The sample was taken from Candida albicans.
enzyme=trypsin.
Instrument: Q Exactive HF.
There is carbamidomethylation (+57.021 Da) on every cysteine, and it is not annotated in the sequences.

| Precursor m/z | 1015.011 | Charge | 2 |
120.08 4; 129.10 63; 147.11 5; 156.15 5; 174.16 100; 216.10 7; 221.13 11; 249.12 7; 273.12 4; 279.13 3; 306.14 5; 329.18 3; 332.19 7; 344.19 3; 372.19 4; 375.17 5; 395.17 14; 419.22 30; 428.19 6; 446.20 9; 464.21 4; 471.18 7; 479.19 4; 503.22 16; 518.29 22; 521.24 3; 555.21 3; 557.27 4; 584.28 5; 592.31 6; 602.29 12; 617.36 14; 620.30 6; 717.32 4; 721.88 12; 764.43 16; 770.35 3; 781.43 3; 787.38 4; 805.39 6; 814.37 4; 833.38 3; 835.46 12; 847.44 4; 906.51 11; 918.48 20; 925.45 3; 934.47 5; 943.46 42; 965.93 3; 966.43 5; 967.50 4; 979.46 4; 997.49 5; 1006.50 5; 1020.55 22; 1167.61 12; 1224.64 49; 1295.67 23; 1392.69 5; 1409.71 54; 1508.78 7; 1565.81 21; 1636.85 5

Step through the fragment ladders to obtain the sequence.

Neutral precursor mass: 2028.007 Da, from m/z 1015.011 at charge 2+.

From the C-terminus, the y series, with water plus one proton (19.018) as its origin:
y1 147.11: +128.09 = K
y3 332.19: +185.08 = a gap (could be A + N, or G + Q, in either order)
y4 419.22: +87.03 = S
y5 518.29: +99.07 = V
y6 617.36: +99.07 = V
y7 764.43: +147.07 = F
y8 835.46: +71.03 = A
y9 906.51: +71.05 = A
y10 1020.55: +114.04 = N
y11 1167.61: +147.06 = F
y12 1224.64: +57.03 = G
y13 1295.67: +71.03 = A
y14 1409.71: +114.04 = N
y15 1508.78: +99.07 = V
y16 1565.81: +57.03 = G
y17 1636.85: +71.04 = A
Difference between MH+ and the last y ion: 392.16 = an unresolved gap

b ions: N-terminus first, starting mass one proton (1.007):
b2 249.12: +248.11 = a gap (could be F + T, in either order)
b3 306.14: +57.02 = G
b5 464.21: +158.07 = a gap (could be A + S, or G + T, in either order)
b6 521.24: +57.03 = G
b7 620.30: +99.06 = V
b9 805.39: +185.09 = a gap (could be A + N, or G + Q, in either order)

The complement of y 1636.85 lies 87.03 from b 306.14: S

Together the steps give <248.11>GSAGVNAGFNAAFVVS<185.08>K, with each open stretch written as its mass.

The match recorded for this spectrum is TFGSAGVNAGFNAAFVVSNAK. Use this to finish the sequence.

248.11: TF, 248.116 by calculation
185.08: NA, 185.080 by calculation
The peptide's calculated mass is 2028.006 Da.

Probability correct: 99%
Ions assigned: 147.11 [y1]; 332.19 [y3]; 419.22 [y4]; 518.29 [y5]; 617.36 [y6]; 764.43 [y7]; 835.46 [y8]; 906.51 [y9]; 1020.55 [y10]; 1167.61 [y11]; 1224.64 [y12]; 1295.67 [y13]; 1409.71 [y14]; 1508.78 [y15]; 1565.81 [y16]; 1636.85 [y17]; 249.12 [b2]; 306.14 [b3]; 464.21 [b5]; 521.24 [b6]; 620.30 [b7]; 805.39 [b9]; 129.10 [y1-H2O]; 1392.69 [y14-NH3]; 375.17 [b4-H2O]; 446.20 [b5-H2O]; 503.22 [b6-H2O]; 602.29 [b7-H2O]; 717.32 [b8-NH3]; 787.38 [b9-H2O]; 221.13 [a2]; 592.31 [a7]; 1006.50 [precursor-NH3++]; 216.10 [internal-GSA]; 273.12 [internal-SNA]; 372.19 [internal-VSNA]; 120.08 [immonium F]